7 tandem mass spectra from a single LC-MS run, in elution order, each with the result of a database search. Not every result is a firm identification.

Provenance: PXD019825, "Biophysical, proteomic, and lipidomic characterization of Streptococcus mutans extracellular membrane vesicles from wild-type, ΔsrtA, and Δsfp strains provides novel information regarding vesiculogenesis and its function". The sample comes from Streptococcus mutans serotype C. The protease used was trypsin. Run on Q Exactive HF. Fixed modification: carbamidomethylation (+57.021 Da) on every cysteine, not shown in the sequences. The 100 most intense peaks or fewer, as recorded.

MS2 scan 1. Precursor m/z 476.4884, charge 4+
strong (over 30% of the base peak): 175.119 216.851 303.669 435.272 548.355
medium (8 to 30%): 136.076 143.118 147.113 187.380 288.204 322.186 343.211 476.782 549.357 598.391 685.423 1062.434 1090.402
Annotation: 175.119 y1 +R, 322.186 y2 +F, 435.272 y3 +I, 548.355 y4 +L, 343.211 y5^2+ +H, 549.357 y4 M+1
Candidate: KSGDDDERESVHLIFR [90%]
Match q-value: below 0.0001

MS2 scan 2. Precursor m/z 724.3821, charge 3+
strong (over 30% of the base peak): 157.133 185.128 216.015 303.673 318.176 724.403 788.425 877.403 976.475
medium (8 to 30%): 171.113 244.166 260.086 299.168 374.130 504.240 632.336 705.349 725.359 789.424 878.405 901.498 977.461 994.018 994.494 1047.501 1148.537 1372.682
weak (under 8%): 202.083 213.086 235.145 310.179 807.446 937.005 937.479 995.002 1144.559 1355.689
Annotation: 318.176 y3 +GNK, 504.240 y5 +AD, 632.336 y6 +K, 788.425 y8 +GV, 901.498 y9 +L, 807.446 y15^2+, 994.018 y19^2+, 185.128 b2 +AI, 299.168 b3 +N, 1355.689 y13-NH3, 157.133 a2, 171.113 LG internal, 202.083 NS internal, 260.086 SGD internal, 374.130 NSGD internal, 789.424 y8 M+1
Candidate: AINSGDIKDLNELGVKADGNK [90%]
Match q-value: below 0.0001

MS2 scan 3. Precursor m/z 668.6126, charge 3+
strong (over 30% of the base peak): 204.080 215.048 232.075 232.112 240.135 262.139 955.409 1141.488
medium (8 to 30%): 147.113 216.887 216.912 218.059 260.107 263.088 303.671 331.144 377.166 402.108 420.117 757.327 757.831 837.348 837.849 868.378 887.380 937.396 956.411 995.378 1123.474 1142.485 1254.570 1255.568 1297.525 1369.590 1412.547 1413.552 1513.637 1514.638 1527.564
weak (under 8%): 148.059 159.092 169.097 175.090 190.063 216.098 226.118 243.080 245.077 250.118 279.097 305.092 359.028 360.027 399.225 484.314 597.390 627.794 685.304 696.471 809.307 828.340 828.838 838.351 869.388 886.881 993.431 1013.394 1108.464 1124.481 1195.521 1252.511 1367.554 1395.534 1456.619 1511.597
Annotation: 147.113 y1 +K, 262.139 y2 +D, 377.166 y3 +D, 868.378 y7, 955.409 y8 +S, 1141.488 y9 +W, 1254.570 y10 +L, 627.794 y10^2+, 1369.590 y11 +D, 685.304 y11^2+, 1456.619 y12 +S, 757.327 y13^2+ +G, 837.348 y14^2+ +C, 886.881 y15^2+ +V, 232.075 b2 +AC, 331.144 b3 +V, 937.396 y8-H2O, 1123.474 y9-H2O, 828.340 y14-H2O^2+, 204.080 a2, 190.063 CG-CO internal, 218.059 CG internal, 232.112 CV-CO internal, 260.107 CV internal, 305.092 CGS internal, 420.117 CGSD internal, 159.092 imm. W, 757.831 y13^2+ M+1, 828.838 y14-H2O^2+ M+1, 837.849 y14^2+ M+1, 838.351 y14^2+ M+2, 869.388 y7 M+1, 956.411 y8 M+1, 1124.481 y9-H2O M+1, 1142.485 y9 M+1, 1255.568 y10 M+1
Candidate: ACVCGSDLWSYRGDDDK [99%]
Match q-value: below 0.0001

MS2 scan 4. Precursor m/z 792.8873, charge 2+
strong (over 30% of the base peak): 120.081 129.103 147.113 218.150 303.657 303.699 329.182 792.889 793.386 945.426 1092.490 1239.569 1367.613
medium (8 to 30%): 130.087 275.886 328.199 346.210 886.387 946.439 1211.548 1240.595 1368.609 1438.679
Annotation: 147.113 y1 +K, 218.150 y2 +A, 346.210 y3 +Q, 945.426 b8, 1092.490 b9 +F, 1239.569 b10 +F, 1367.613 b11 +Q, 1438.679 b12 +A, 129.103 y1-H2O, 130.087 y1-NH3, 328.199 y3-H2O, 329.182 y3-NH3, 792.889 precursor^2+, 120.081 imm. F, 793.386 precursor^2+ M+1, 1368.609 b11 M+1
Candidate: TNTDRVEEFFQAK [90%]
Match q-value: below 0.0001

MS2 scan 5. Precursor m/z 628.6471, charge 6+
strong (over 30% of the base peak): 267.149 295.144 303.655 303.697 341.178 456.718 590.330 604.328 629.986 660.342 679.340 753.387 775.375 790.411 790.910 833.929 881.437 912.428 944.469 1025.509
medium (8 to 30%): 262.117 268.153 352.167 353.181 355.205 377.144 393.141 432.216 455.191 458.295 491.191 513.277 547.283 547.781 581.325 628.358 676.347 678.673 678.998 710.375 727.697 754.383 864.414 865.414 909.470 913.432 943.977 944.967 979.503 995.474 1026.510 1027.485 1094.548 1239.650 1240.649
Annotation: 355.205 y3 +HAK, 513.277 y5 +SA, 660.342 y6 +F, 775.375 y7 +D, 912.428 y8 +H, 456.718 y8^2+, 1025.509 y9 +I, 1239.650 y11 +TI, 790.411 y14^2+ +PDK, 833.929 y15^2+ +S, 943.977 y17^2+ +GY, 678.673 y18^3+ +F, 727.697 y19^3+ +F, 353.181 b3-H2O, 581.325 b5-NH3, 710.375 b6-NH3, 881.437 b8-NH3, 979.503 b9-H2O, 1094.548 b10-NH3, 547.283 b10-H2O^2+, 262.117 NF internal, 267.149 FF-CO internal, 295.144 FF internal, 341.178 PDK internal, 352.167 FFG internal, 377.144 NFD internal, 455.191 FGYS internal, 491.191 NFDN internal, 268.153 FF-CO internal M+1, 547.781 b10-H2O^2+ M+1, 790.910 y14^2+ M+1, 913.432 y8 M+1, 1026.510 y9 M+1, 1240.649 y11 M+1
Candidate: QLEKVEGNVNFDNVFFGYSPDKTIIHDFSAHAK [90%]
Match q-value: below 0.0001

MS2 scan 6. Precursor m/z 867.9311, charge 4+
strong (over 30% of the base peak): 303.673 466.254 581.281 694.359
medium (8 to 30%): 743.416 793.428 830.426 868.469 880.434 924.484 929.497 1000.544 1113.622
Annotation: 743.416 y6, 830.426 y7 +S, 929.497 y8 +V, 1000.544 y9 +A, 1113.622 y10 +L, 880.434 b23^3+
Candidate: YGEIKHDEMFEIFNMGIGLMLAVSPEKVDR [30%]; or YGELKHDEMFEIFNMGIGLMLAVSPEKVDR [30%]
Leucine and isoleucine cannot be told apart here.

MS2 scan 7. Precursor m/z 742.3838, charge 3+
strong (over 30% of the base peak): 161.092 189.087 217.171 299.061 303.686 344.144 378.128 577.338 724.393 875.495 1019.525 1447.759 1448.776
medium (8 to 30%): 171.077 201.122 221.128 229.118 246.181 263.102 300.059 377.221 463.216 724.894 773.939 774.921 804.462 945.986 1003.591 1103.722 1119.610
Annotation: 246.181 y2 +VK, 377.221 y3 +M, 577.338 y5 +SL, 804.462 y7 +VQ, 875.495 y8 +A, 1003.591 y9 +K, 1447.759 y13, 724.393 y13^2+, 773.939 y14^2+ +V, 189.087 b2 +ST, 171.077 b2-H2O, 161.092 a2, 201.122 VT internal, 229.118 DL internal, 263.102 FD internal, 344.144 DDL internal, 378.128 FDD internal, 724.894 y13^2+ M+1
Candidate: STFDDLVTDLDKAVQSLMVK [90%]
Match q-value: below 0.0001